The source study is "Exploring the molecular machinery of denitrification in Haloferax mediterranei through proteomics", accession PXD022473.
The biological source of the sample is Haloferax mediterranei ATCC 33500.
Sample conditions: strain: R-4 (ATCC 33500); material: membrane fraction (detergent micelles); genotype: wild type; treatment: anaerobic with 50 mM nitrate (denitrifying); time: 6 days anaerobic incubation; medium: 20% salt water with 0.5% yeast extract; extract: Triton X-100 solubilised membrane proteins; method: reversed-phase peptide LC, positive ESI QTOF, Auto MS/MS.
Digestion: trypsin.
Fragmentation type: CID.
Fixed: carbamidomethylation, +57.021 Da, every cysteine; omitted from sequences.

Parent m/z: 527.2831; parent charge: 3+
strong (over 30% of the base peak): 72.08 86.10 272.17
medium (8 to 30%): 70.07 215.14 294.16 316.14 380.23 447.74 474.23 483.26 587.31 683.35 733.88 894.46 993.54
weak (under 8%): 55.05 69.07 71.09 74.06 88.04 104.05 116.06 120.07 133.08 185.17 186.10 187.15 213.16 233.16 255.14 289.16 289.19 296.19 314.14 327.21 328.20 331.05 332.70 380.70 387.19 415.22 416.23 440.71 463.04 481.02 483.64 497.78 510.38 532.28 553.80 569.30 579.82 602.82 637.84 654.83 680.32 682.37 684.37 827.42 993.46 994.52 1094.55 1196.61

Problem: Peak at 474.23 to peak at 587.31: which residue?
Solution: The gap comes to 113.08. The residue that fits is leucine or isoleucine (L/I), residue mass 113.08.

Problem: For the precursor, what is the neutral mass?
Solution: Mass (neutral) 1578.827 Da, computed as (m/z − 1.00728) × 3.

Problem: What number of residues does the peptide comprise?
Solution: 14 residues.

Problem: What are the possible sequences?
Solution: ITVRPDPDVLSDPR - 0.99

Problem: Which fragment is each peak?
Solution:
immonium P	70.07
immonium V	72.08
immonium T	74.06
immonium L/I	86.10
immonium D	88.04
a2	187.15
b2	215.14
y2	272.17
y5²⁺	294.16
y3	387.19
b8²⁺	447.74
y4	474.23
b10²⁺	553.80
y5-H2O	569.30
y5	587.31
b12²⁺	654.83
b6	682.37
y12²⁺	683.35
y13²⁺	733.88
b8	894.46
b9	993.54